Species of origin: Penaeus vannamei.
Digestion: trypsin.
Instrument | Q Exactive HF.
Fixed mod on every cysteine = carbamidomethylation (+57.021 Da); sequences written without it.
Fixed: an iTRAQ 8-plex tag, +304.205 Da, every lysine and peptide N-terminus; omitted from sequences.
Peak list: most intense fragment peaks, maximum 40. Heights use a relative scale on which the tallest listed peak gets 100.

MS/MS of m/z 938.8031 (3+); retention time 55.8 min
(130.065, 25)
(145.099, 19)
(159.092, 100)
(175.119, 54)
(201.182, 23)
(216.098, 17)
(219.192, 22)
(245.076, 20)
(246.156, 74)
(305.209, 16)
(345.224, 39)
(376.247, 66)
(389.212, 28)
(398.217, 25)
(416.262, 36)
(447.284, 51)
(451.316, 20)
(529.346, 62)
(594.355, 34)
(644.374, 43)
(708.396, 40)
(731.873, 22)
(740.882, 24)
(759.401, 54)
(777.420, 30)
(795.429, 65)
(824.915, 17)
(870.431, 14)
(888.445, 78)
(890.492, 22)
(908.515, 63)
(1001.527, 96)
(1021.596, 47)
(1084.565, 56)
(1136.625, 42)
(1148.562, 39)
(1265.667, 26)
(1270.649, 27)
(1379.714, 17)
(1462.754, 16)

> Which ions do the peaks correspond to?
175.119 -> y1+; 246.156 -> y2+; 345.224 -> y3+; 416.262 -> y4+; 529.346 -> y5+; 644.374 -> y6+; 759.401 -> y7+; 888.445 -> y8+; 1001.527 -> y9+; 1148.562 -> y10+; 376.247 -> b1+; 447.284 -> b2+; 594.355 -> b3+; 708.396 -> b4+; 795.429 -> b5+; 908.515 -> b6+; 1021.596 -> b7+; 1136.625 -> b8+; 1265.667 -> b9+; 1379.714 -> b10+; 870.431 -> y8-H2O+; 1084.565 -> y10-CH4SO+; 1270.649 -> y11-CH4SO+; 777.420 -> b5-H2O+; 1462.754 -> b11-H2O+; 216.098 -> internal-NT; 245.076 -> internal-DE; 159.092 -> imm W

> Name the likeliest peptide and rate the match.
AAFNSLLDENTWM(+15.99)LEDDLAVAR (prob. 99%)

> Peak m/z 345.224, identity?
That's y3+ at m/z 345.224, in other words the last 3 residues (VAR), charge 1+.